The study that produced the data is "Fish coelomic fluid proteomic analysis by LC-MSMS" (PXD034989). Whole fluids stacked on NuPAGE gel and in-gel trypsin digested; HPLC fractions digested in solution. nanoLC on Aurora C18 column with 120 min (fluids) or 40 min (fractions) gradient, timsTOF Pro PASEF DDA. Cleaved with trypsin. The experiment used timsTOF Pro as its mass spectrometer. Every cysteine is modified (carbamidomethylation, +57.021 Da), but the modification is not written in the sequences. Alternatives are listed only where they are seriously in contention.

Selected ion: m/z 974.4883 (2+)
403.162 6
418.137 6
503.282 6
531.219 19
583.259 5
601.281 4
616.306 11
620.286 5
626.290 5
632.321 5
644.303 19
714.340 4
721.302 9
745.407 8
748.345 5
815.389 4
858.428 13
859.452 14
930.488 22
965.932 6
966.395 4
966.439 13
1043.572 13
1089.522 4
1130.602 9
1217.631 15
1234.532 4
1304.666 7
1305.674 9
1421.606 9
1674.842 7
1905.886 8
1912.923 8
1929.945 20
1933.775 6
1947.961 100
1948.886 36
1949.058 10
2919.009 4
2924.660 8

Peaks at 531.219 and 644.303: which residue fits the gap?
The separation is 113.084, consistent with leucine or isoleucine (L/I) at residue mass 113.084.

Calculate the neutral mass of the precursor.
Take the m/z, subtract 1.00728, multiply what remains by 2, and you get 1946.962 Da.

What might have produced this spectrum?
LCEQLSSSLANLEQVEK
Match confidence: very strong, 99%

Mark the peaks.
- 403.162: b_3
- 418.137: internal CEQ
- 503.282: y_4
- 531.219: b_4
- 616.306: a_5
- 626.290: b_5-H2O
- 632.321: y_5
- 644.303: b_5
- 745.407: y_6
- 859.452: y_7
- 930.488: y_8
- 1043.572: y_9
- 1089.522: b_10
- 1130.602: y_10
- 1217.631: y_11
- 1304.666: y_12
- 1305.674: y_12 iso1
- 1674.842: y_15
- 1947.961: parent

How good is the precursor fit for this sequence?
The error is +0.1 ppm, given a calculated m/z of 974.4882.

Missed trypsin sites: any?
Zero missed sites.

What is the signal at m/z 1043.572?
m/z 1043.572, ion y_9, the last 9 residues (LANLEQVEK), charge 1+.

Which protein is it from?
CD44 antigen (A0A8C1MUB1, Cyprinus carpio), residues 52 to 68 (other genes whose proteins hold it: 1).